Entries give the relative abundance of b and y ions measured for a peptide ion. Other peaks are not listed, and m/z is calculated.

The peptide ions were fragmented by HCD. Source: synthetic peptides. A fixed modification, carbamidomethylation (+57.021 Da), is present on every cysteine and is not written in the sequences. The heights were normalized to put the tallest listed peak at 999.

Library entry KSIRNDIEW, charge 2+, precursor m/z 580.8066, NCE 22
• 205.097: 268 <y1>
• 334.140: 91 <y2>
• 357.698: 37 <b6^2>
• 414.240: 57 <b7^2>
• 447.224: 41 <y3>
• 478.762: 999 <b8^2>
• 714.389: 147 <b6>
• 827.473: 299 <b7>
• 956.516: 375 <b8>
• 1032.511: 257 <y8>

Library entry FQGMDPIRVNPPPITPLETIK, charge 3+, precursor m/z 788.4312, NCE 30
• 147.113: 230 <y1>
• 260.197: 134 <y2>
• 276.134: 150 <b2>
• 333.156: 57 <b3>
• 361.245: 138 <y3>
• 490.287: 61 <y4>
• 554.834: 350 <y10^2>
• 603.361: 49 <y11^2>
• 603.371: 49 <y5>
• 628.316: 208 <b11^2>
• 676.276: 193 <b6>
• 676.843: 86 <b12^2>
• 700.424: 263 <y6>
• 725.369: 38 <b13^2>
• 781.911: 51 <b14^2>
• 801.472: 294 <y7>
• 832.435: 129 <b15^2>
• 844.509: 999 <y15^2>
• 893.035: 52 <y16^2>
• 1011.608: 184 <y9>
• 1108.661: 228 <y10>
• 1158.572: 81 <b10>
• 1255.625: 139 <b11>

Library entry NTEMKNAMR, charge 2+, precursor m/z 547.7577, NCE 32
• 175.119: 369 <y1>
• 216.098: 653 <b2>
• 306.159: 105 <y2>
• 310.171: 71 <y5^2>
• 345.140: 183 <b3>
• 375.691: 238 <y6^2>
• 377.197: 198 <y3>
• 440.212: 230 <y7^2>
• 476.181: 35 <b4>
• 490.736: 658 <y8^2>
• 491.239: 975 <y4>
• 619.334: 657 <y5>
• 750.375: 999 <y6>
• 879.418: 824 <y7>
• 980.465: 61 <y8>

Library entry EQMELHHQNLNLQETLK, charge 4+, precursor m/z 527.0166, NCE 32
• 147.113: 445 <y1>
• 258.108: 209 <b2>
• 260.197: 308 <y2>
• 361.245: 410 <y3>
• 366.219: 70 <y6^2>
• 389.149: 63 <b3>
• 490.287: 999 <y4>
• 517.230: 95 <b8^2>
• 518.192: 610 <b4>
• 574.251: 508 <b9^2>
• 618.346: 701 <y5>
• 630.793: 323 <b10^2>
• 631.276: 164 <b5>
• 687.815: 592 <b11^2>
• 731.430: 444 <y6>
• 744.357: 229 <b12^2>
• 845.473: 185 <y7>
• 905.393: 61 <b7>

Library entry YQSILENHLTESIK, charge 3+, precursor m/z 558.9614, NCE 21
• 147.113: 12 <y1>
• 260.197: 3 <y2>
• 292.129: 260 <b2>
• 347.229: 7 <y3>
• 379.161: 21 <b3>
• 414.235: 5 <y7^2>
• 471.256: 21 <y8^2>
• 492.245: 37 <b4>
• 493.241: 6 <b8^2>
• 535.777: 21 <y9^2>
• 577.319: 20 <y5>
• 592.320: 85 <y10^2>
• 648.862: 64 <y11^2>
• 690.403: 20 <y6>
• 692.378: 999 <y12^2>
• 708.344: 3 <b12^2>
• 756.407: 66 <y13^2>
• 827.462: 4 <y7>
• 848.415: 2 <b7>
• 941.505: 5 <y8>
• 1070.548: 3 <y9>
• 1183.632: 3 <y10>

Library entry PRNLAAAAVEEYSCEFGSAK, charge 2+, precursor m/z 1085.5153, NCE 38
• 147.113: 579 <y1>
• 218.150: 460 <y2>
• 254.161: 120 <b2>
• 305.182: 569 <y3>
• 362.203: 865 <y4>
• 497.277: 156 <b10^2>
• 509.272: 838 <y5>
• 552.325: 150 <b5>
• 623.362: 190 <b6>
• 638.314: 225 <y6>
• 694.399: 238 <b7>
• 765.437: 819 <b8>
• 864.505: 627 <b9>
• 885.377: 200 <y8>
• 993.548: 638 <b10>
• 1122.590: 999 <b11>

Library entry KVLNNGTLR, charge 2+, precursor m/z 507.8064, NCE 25
• 175.119: 80 <y1>
• 228.171: 107 <b2>
• 341.255: 47 <b3>
• 394.225: 17 <y7^2>
• 443.759: 49 <y8^2>
• 446.272: 61 <y4>
• 560.315: 99 <y5>
• 674.358: 273 <y6>
• 727.410: 16 <b7>
• 787.442: 999 <y7>
• 840.494: 44 <b8>
• 886.510: 571 <y8>

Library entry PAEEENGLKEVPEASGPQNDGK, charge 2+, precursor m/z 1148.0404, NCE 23
• 204.134: 62 <y2>
• 319.161: 52 <y3>
• 658.315: 62 <y6>
• 670.268: 82 <b6>
• 715.337: 147 <y7>
• 802.369: 143 <y8>
• 840.373: 101 <b8>
• 873.406: 155 <y9>
• 968.468: 76 <b9>
• 999.474: 86 <y19^2>
• 1046.477: 919 <b20^2>
• 1063.995: 80 <y20^2>
• 1074.988: 64 <b21^2>
• 1097.511: 102 <b10>
• 1099.501: 999 <y11>
• 1099.514: 999 <y21^2>
• 1196.579: 792 <b11>
• 1198.570: 185 <y12>
• 1327.612: 151 <y13>
• 1422.675: 76 <b13>
• 1455.707: 92 <y14>
• 1493.712: 86 <b14>
• 1580.744: 51 <b15>
• 1625.813: 90 <y16>
• 1637.765: 49 <b16>

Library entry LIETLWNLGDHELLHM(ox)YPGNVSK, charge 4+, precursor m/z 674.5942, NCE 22
• 147.113: 4 <y1>
• 227.175: 332 <b2>
• 234.145: 5 <y2>
• 356.218: 52 <b3>
• 456.218: 4 <y8^2>
• 457.266: 32 <b4>
• 514.257: 7 <y13^3>
• 524.748: 5 <y9^2>
• 570.350: 25 <b5>
• 571.607: 13 <y15^3>
• 609.302: 13 <y16^3>
• 646.835: 34 <b11^2>
• 647.316: 52 <y17^3>
• 702.353: 7 <y12^2>
• 709.342: 217 <y18^3>
• 747.037: 83 <y19^3>
• 756.429: 23 <b6>
• 764.394: 6 <y7>
• 780.720: 211 <y20^3>
• 823.734: 999 <y21^3>
• 856.907: 20 <y15^2>
• 861.428: 74 <y22^3>
• 913.449: 13 <y16^2>
• 970.470: 18 <y17^2>
• 1063.510: 9 <y18^2>
• 1120.052: 6 <y19^2>

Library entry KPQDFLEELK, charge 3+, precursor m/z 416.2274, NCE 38
• 147.113: 427 <y1>
• 177.610: 12 <b3^2>
• 226.155: 102 <b2>
• 260.197: 999 <y2>
• 354.214: 48 <b3>
• 389.239: 29 <y3>
• 469.241: 160 <b4>
• 518.282: 110 <y4>
• 616.309: 128 <b5>
• 631.366: 34 <y5>
• 729.393: 10 <b6>

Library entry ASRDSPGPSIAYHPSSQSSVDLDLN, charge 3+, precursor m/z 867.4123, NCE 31
• 133.061: 511 <y1>
• 246.145: 332 <y2>
• 361.172: 34 <y3>
• 428.201: 91 <b9^2>
• 430.204: 190 <b4>
• 474.256: 44 <y4>
• 484.743: 80 <b10^2>
• 517.237: 171 <b5>
• 520.262: 103 <b11^2>
• 601.794: 33 <b12^2>
• 670.323: 149 <b13^2>
• 671.311: 255 <b7>
• 762.365: 91 <b15^2>
• 768.363: 46 <b8>
• 805.882: 110 <b16^2>
• 855.396: 144 <b9>
• 862.415: 49 <y8>
• 869.911: 352 <b17^2>
• 913.427: 265 <b18^2>
• 956.943: 262 <b19^2>
• 968.480: 126 <b10>
• 1006.477: 163 <b20^2>
• 1039.517: 186 <b11>
• 1063.990: 999 <b21^2>
• 1120.533: 118 <b22^2>
• 1178.046: 837 <b23^2>
• 1202.580: 365 <b12>
• 1234.588: 42 <b24^2>
• 1339.639: 866 <b13>

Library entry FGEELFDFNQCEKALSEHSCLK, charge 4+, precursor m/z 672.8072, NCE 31
• 147.113: 276 <y1>
• 205.097: 868 <b2>
• 260.197: 72 <y2>
• 322.663: 125 <y5^2>
• 334.140: 580 <b3>
• 387.184: 41 <y6^2>
• 420.228: 129 <y3>
• 430.700: 154 <y7^2>
• 463.182: 469 <b4>
• 507.260: 277 <y4>
• 522.761: 94 <y9^2>
• 568.599: 167 <y14^3>
• 576.266: 262 <b5>
• 586.808: 97 <y10^2>
• 617.622: 342 <y15^3>
• 644.318: 353 <y5>
• 651.330: 164 <y11^2>
• 655.965: 522 <y16^3>
• 704.987: 976 <y17^3>
• 731.345: 452 <y12^2>
• 742.682: 321 <y18^3>
• 773.361: 149 <y6>
• 785.696: 69 <y19^3>
• 795.374: 274 <y13^2>
• 838.362: 87 <b7>
• 847.718: 84 <y21^3>
• 848.039: 142 <b21^3>
• 852.396: 729 <y14^2>
• 860.393: 453 <y7>
• 925.930: 630 <y15^2>
• 973.477: 156 <y8>
• 983.443: 999 <y16^2>
• 1044.514: 154 <y9>
• 1056.978: 870 <y17^2>
• 1113.520: 176 <y18^2>
• 1172.609: 66 <y10>
• 1178.041: 62 <y19^2>